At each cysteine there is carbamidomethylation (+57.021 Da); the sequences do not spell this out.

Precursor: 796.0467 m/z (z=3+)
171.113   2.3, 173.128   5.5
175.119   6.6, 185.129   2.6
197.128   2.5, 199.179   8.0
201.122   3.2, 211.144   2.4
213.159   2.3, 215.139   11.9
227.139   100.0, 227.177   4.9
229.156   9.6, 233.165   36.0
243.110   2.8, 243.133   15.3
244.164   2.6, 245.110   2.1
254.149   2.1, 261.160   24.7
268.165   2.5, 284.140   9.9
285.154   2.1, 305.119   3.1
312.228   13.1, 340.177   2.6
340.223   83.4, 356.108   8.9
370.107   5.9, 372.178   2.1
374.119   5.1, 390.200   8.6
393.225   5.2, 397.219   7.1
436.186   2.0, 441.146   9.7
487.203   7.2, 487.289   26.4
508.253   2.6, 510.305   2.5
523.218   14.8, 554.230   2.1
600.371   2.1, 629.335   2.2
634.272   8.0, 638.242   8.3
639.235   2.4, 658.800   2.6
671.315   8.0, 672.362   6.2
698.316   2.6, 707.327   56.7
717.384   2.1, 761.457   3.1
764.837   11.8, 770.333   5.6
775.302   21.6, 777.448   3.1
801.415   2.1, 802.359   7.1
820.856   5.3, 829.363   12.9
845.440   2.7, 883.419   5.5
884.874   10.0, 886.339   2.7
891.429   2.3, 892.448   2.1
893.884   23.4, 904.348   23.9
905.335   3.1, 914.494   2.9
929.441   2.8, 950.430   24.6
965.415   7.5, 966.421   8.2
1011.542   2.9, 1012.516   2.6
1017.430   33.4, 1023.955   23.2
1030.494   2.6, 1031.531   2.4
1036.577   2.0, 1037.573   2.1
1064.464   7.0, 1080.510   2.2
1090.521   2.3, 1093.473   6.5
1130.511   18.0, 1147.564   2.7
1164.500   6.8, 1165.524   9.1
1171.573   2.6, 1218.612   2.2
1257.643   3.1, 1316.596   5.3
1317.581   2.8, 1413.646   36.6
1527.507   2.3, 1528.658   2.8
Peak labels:
| m/z | ion |
|---|---|
| 199.179 | internal-LL-CO |
| 215.139 | internal-LE-CO |
| 227.139 | b2 |
| 227.177 | internal-LL |
| 233.165 | internal-LF-CO |
| 243.133 | internal-LE |
| 261.160 | internal-LF |
| 284.140 | internal-PW |
| 312.228 | a3 |
| 340.223 | b3 |
| 356.108 | internal-EED-H2O |
| 372.178 | internal-LEE |
| 374.119 | internal-EED |
| 390.200 | internal-FLE |
| 436.186 | y3 |
| 487.203 | internal-LEED |
| 487.289 | b4 |
| 510.305 | internal-PWLL |
| 523.218 | y4 |
| 600.371 | b5 |
| 638.242 | y5 |
| 658.800 | y10²⁺ |
| 698.316 | y11-H2O²⁺ |
| 707.327 | y11²⁺ |
| 764.837 | y12²⁺ |
| 775.302 | y6 |
| 820.856 | y13-NH3²⁺ |
| 829.363 | y13²⁺ |
| 884.874 | y14-H2O²⁺ |
| 886.339 | y7-H2O |
| 893.884 | y14²⁺ |
| 904.348 | y7 |
| 950.430 | y15²⁺ |
| 1017.430 | y8 |
| 1023.955 | y16²⁺ |
| 1080.510 | y17²⁺ |
| 1130.511 | y9 |
| 1316.596 | y10 |
| 1413.646 | y11 |
| 1528.658 | y12 |
Candidates, best first:
1. (+42.01)-ALLFLEEDPWLLEHDSCEK [99%]
Elemental formula: C108H160N24O35S | Share of listed intensity explained: 75% | Cleavages seen: 15 of 18 | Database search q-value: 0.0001 | Precursor neutral mass: 2385.118 Da | Residues the ladder does not order: A1-L2, C17-K19

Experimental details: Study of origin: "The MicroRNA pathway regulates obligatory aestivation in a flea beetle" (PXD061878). Source organism: Psylliodes chrysocephalus. Enzyme: trypsin. Instrument: Q Exactive (fragmentation by HCD).